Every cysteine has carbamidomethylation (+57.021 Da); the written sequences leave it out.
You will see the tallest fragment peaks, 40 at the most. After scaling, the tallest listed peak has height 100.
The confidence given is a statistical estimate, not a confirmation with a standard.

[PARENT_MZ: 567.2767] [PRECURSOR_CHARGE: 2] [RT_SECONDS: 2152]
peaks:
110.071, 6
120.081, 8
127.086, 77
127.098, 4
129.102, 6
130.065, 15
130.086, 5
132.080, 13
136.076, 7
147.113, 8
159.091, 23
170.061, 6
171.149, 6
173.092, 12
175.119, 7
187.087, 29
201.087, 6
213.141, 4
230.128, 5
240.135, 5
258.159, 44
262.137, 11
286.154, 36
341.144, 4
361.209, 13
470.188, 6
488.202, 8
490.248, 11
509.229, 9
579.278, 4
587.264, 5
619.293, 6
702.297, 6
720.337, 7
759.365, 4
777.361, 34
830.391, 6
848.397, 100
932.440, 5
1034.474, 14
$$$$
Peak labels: y(1) +K = 147.113, y(2) +D = 262.137, y(3) +V = 361.209, y(4) +E = 490.248, y(5) +E = 619.293, y(6) +T = 720.337, y(7) +G = 777.361, y(8) +A = 848.397, y(9) +W = 1034.474, b(2) +VW = 286.154, y(1)-H2O = 129.102, y(1)-NH3 = 130.086, y(8)-H2O = 830.391, y(9)-NH3++ = 509.229, a(2) = 258.159, immonium W = 159.091
Sequence: VWAGTEEVDK - 0.99
PTMs: none; Monoisotopic mass: 1132.5401 Da; Matched intensity: 57%; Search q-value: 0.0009; Order not fixed by the main ion series: none

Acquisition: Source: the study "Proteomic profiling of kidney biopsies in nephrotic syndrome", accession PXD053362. Biological source: Homo sapiens. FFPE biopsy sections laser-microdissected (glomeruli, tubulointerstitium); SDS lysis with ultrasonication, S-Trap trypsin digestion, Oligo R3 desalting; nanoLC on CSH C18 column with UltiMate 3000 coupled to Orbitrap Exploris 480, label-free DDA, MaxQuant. Conditions of this sample: material: laser-microdissected kidney biopsy tissue (FFPE); clinical group: idiopathic nephrotic syndrome. The digesting enzyme was trypsin. Instrument: Orbitrap Exploris 480, HCD.